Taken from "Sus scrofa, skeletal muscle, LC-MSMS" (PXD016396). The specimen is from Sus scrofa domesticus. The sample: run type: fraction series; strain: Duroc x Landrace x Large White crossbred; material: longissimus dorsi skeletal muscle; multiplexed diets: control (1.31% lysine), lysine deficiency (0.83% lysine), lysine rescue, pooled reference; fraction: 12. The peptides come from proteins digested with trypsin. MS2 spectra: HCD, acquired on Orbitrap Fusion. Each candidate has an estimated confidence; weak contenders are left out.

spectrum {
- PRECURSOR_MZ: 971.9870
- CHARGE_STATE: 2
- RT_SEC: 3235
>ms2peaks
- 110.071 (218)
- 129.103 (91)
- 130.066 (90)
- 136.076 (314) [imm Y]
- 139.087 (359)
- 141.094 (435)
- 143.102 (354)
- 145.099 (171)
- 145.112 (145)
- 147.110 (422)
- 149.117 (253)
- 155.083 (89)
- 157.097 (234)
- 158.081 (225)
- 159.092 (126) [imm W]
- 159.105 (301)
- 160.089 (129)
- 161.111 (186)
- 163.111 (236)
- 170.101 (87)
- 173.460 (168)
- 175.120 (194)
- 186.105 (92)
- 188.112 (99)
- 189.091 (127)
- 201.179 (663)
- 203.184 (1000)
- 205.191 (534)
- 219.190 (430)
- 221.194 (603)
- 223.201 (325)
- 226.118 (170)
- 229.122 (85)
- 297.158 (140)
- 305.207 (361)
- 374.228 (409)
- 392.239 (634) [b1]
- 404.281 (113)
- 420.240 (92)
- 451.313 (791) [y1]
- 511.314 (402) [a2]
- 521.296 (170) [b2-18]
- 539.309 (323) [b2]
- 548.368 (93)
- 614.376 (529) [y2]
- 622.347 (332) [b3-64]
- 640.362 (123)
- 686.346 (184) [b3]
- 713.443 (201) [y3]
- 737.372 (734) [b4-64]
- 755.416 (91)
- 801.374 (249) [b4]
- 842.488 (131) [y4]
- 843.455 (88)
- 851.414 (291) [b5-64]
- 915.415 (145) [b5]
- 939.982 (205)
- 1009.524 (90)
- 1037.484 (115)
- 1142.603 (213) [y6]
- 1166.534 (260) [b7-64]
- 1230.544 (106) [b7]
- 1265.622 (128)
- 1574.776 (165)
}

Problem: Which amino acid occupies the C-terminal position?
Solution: K (lysine).

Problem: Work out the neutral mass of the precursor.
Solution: 1941.959 Da, which is the difference m/z − 1.00728 multiplied by 2.

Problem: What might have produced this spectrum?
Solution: [iTRAQ8plex]-SFM[Oxidation]N[Deamidated]NWEVYK[iTRAQ8plex] - 0.99

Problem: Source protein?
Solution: ATP-dependent 6-phosphofructokinase, muscle type (PFKM, Q2HYU2), residues 377 to 386; it is shared, with other genes numbering 4.

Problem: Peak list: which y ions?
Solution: y1, y2, y3, y4 and y6.

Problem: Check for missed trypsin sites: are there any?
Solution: It has none.

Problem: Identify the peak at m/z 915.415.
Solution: Peak at m/z 915.415, assigned b5: the first 5 residues (SFMNN), charge 1+.